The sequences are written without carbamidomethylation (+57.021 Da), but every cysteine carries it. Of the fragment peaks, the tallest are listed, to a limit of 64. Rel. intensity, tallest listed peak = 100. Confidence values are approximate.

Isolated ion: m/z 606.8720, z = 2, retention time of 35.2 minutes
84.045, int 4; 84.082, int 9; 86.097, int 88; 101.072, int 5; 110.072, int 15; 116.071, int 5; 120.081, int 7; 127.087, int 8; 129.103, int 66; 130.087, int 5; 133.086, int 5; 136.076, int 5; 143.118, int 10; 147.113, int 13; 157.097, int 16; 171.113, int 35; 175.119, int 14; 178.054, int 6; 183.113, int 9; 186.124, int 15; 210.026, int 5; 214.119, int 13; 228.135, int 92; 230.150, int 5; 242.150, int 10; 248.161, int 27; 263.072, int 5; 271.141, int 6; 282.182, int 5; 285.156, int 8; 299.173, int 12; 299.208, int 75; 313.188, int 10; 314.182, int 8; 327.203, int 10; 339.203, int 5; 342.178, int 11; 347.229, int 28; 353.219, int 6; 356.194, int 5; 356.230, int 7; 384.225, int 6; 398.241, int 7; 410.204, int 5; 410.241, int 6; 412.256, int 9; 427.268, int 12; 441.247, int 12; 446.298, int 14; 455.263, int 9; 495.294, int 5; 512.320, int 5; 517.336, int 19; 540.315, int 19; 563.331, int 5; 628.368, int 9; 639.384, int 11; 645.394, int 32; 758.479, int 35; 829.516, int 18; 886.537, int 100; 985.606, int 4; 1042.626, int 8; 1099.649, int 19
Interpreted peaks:
84.045  Imm-Q-NH3
84.082  Imm-K-NH3
86.097  Imm-L/I
101.072  Imm-Q
129.103  y1-H2O
130.087  y1-NH3
143.118  a2
147.113  y1
157.097  int. GV
171.113  b2
214.119  int. GGV
228.135  b3
230.150  y2-H2O
242.150  int. IQ
248.161  y2
271.141  int. GGVG
285.156  int. GVGA
299.173  int. QAV
299.208  a4
313.188  int. AIQ
327.203  b4
347.229  y3
356.230  a5
384.225  b5
398.241  int. QAVV
412.256  int. IQAV
427.268  a6
446.298  y4
455.263  b6
517.336  y5
628.368  y6-NH3
645.394  y6
758.479  y7
829.516  y8
886.537  y9
985.606  y10
1042.626  y11
1099.649  y12
Interpretation: LGGVGAIQAVVTK - 0.99
Mods: none | Molecular formula: C54H97N15O16 | Calculated mass: 1211.7238 Da | Matched intensity: 81% | Protein: Group 1 truncated hemoglobin (NITINOP_3147, A0A0S4KUQ2) | Taxon: Candidatus Nitrospira | Observed mass: 1211.729 Da

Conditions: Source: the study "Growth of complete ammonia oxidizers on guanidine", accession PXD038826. The biological material was derived from Candidatus Nitrospira inopinata. The proteins underwent trypsin digestion. MS instrument: Q Exactive HF | fragmentation: HCD.